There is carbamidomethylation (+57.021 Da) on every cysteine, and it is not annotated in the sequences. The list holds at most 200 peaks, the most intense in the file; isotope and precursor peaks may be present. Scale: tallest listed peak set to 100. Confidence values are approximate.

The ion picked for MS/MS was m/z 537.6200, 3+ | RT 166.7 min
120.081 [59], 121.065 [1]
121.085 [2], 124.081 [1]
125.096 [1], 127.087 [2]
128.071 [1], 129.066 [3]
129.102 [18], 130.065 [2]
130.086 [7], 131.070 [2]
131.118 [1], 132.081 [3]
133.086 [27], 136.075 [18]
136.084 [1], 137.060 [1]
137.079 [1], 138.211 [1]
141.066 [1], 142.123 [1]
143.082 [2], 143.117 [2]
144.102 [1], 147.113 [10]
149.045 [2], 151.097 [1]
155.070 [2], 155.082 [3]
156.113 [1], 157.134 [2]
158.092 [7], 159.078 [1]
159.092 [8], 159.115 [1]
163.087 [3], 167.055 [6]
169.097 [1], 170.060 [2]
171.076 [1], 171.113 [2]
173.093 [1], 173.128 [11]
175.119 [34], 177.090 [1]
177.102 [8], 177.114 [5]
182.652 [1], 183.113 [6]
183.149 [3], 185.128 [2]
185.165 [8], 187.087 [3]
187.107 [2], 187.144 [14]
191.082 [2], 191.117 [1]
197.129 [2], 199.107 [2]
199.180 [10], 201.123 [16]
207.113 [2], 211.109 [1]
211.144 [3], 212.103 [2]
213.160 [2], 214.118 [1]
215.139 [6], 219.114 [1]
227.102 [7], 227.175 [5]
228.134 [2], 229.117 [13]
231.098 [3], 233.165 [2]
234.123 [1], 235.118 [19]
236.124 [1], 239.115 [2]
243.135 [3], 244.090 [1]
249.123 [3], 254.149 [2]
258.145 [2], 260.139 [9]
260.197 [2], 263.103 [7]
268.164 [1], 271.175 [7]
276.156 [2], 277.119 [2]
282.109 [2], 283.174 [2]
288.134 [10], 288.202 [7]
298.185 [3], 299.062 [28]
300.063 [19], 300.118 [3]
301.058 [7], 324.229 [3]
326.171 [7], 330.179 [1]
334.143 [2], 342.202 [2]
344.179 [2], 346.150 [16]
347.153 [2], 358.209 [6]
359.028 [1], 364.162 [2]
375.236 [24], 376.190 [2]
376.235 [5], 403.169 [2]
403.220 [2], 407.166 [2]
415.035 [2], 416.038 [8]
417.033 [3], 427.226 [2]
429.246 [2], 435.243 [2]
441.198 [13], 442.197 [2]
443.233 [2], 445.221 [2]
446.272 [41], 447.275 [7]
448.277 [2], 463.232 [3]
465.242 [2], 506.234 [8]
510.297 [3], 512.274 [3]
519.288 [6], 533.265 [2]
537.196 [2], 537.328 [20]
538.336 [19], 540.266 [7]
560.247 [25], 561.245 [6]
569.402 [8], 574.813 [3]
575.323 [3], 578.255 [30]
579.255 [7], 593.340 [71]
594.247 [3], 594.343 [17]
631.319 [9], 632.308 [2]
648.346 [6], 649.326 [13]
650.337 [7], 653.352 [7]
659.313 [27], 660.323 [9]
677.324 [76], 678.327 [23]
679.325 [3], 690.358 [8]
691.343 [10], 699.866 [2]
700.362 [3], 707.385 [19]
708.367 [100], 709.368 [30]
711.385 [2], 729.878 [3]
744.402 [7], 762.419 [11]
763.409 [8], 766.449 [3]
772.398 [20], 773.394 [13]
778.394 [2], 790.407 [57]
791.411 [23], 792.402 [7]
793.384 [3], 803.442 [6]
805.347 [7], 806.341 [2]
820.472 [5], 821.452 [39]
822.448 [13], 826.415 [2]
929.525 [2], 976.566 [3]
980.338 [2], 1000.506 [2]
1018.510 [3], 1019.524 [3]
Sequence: HPEVDVLIN[Deamidated]FASLR
Certainty: near certain, 99%
Runners-up: -
Mods: deamidation on N9 | Formula: C73H115N19O22 | Measured neutral mass: 1609.838 Da | Order not shown by the fragments: H1-P2
Fragment annotation: 120.081 F immonium | 121.085 F immonium isotope | 141.066 int AS-H2O | 158.092 y_1-NH3 | 159.078 int AS | 173.128 int SL-CO | 175.119 y_1 | 183.113 int SL-H2O | 185.165 int VL-CO | 191.117 int FA-CO | 199.107 int PE-CO | 199.180 int LI-CO | 201.123 int SL | 211.109 int EV-H2O | 213.160 int VL | 219.114 int FA | 227.102 int PE | 227.175 int LI | 229.117 int EV | 235.118 b_2 | 236.124 b_2 isotope | 263.103 int N[Deamidated]F | 271.175 y_2-NH3 | 288.202 y_2 | 326.171 int PEV | 342.202 int LIN[Deamidated] | 346.150 b_3-H2O | 347.153 b_3-H2O isotope | 358.209 y_3-NH3 | 364.162 b_3 | 375.236 y_3 | 429.246 y_4-NH3 | 441.198 int PEVD | 445.221 b_4-H2O | 446.272 y_4 | 447.275 y_4 isotope | 448.277 y_4 2nd isotope | 463.232 b_4 | 540.266 int PEVDV | 560.247 b_5-H2O | 574.813 y_10++ | 575.323 y_5-H2O | 578.255 b_5 | 579.255 b_5 isotope | 593.340 y_5 | 594.343 y_5 isotope | 649.326 a_6 | 653.352 int PEVDVL | 659.313 b_6-H2O | 660.323 b_6-H2O isotope | 677.324 b_6 | 678.327 b_6 isotope | 679.325 b_6 2nd isotope | 690.358 y_6-H2O | 691.343 y_6-NH3 | 708.367 y_6 | 709.368 y_6 isotope | 772.398 b_7-H2O | 773.394 b_7-H2O isotope | 790.407 b_7 | 791.411 b_7 isotope | 803.442 y_7-H2O | 821.452 y_7 | 822.448 y_7 isotope | 1000.506 b_9-H2O | 1018.510 b_9

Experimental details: Sampled organism(s): Homo sapiens. Sample conditions: run type: fraction series; strain: HEK293; material: cells; dose: 250 µg peptide; fraction: 03. The protein sample was treated with trypsin for digestion. Precursors were fragmented using HCD.